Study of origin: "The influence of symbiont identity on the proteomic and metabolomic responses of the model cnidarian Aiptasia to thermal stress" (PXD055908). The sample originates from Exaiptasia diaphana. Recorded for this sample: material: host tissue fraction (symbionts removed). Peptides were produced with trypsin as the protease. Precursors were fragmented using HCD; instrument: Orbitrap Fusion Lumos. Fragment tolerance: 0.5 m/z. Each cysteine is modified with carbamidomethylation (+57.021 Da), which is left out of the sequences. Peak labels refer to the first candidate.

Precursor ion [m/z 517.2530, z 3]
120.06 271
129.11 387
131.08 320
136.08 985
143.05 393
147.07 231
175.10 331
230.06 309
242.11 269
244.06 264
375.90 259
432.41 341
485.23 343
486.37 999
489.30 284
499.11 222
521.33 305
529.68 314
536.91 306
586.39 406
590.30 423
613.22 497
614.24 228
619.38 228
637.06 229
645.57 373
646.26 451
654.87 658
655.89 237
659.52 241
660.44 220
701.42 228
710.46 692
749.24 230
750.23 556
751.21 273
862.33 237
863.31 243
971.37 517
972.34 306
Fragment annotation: y1 +R 175.10, y3 +FY 485.23, y4 +Q 613.22, y5 +H 750.23, y5++ 375.90, y6 +L 863.31, y6++ 432.41, y9++ +SND 590.30, y10++ +E 654.87, b2 +LQ 242.11, immonium F 120.06, immonium Y 136.08, y4 iso1 614.24, y5 iso1 751.21
Likeliest peptide: LQESNDLHQFYR
Estimated confidence: 99%
PTMs: none
Precursor error: +3.3 ppm
Explained intensity: 39%
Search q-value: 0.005
Organism: Exaiptasia diaphana
Precursor neutral mass: 1548.737 Da
Residues the ladder does not order: L1-Q2, S4-D6, F10-Y11